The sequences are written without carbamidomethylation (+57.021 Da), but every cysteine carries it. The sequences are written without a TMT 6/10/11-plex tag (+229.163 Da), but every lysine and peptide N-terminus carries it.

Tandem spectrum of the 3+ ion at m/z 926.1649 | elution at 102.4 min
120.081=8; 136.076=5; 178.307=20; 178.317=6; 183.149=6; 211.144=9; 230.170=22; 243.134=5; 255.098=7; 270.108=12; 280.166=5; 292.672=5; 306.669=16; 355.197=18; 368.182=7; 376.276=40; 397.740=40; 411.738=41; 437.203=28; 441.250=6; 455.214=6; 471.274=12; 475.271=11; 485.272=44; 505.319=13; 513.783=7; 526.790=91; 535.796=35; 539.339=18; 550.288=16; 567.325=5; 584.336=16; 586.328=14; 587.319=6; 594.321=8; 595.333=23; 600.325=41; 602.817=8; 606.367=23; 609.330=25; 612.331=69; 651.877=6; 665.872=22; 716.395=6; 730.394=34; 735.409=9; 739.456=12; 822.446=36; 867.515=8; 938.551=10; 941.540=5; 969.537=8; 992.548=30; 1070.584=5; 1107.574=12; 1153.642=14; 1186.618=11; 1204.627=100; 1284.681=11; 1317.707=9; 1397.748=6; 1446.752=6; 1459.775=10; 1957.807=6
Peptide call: ASSHPLFTFLEIPDGLSETEK (0.99)
Modified residues: only the fixed ones
Error: -0.3 ppm
Intensity explained: 74%
Bonds covered: 17 of 20
Precursor neutral mass: 2775.473 Da
Annotated peaks:
mz,ion
120.081,imm(F)
183.149,internal PL-CO
211.144,internal PL
230.170,tag ion
243.134,internal LE
270.108,internal PDG
306.669,b4²⁺
355.197,b5²⁺
376.276,y1
411.738,b6²⁺
455.214,internal EIPD
475.271,b3
485.272,b7²⁺
505.319,y2
526.790,b8-H2O²⁺
535.796,b8²⁺
584.336,a4
594.321,b4-H2O
600.325,b9-H2O²⁺
602.817,y9²⁺
606.367,y3
609.330,b9²⁺
612.331,b4
665.872,b10²⁺
730.394,b11²⁺
735.409,y4
822.446,y5
941.540,a7
969.537,b7
992.548,y7
1070.584,b8
1107.574,y8
1186.618,y9-H2O
1204.627,y9
1317.707,y10
1446.752,y11
1459.775,b11

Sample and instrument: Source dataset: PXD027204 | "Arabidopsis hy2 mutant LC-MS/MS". Material from Arabidopsis thaliana was analysed. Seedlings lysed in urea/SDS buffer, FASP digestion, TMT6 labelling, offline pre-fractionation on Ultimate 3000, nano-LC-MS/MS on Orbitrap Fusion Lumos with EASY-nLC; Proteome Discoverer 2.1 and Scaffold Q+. Sample conditions: strain: Col-4; material: seedlings; genotype: wild type; medium: half-strength Murashige and Skoog, 1% sucrose, agar; fraction: 5. The sample was digested using trypsin. For these measurements the instrument was Orbitrap Fusion Lumos and fragmentation was done by HCD.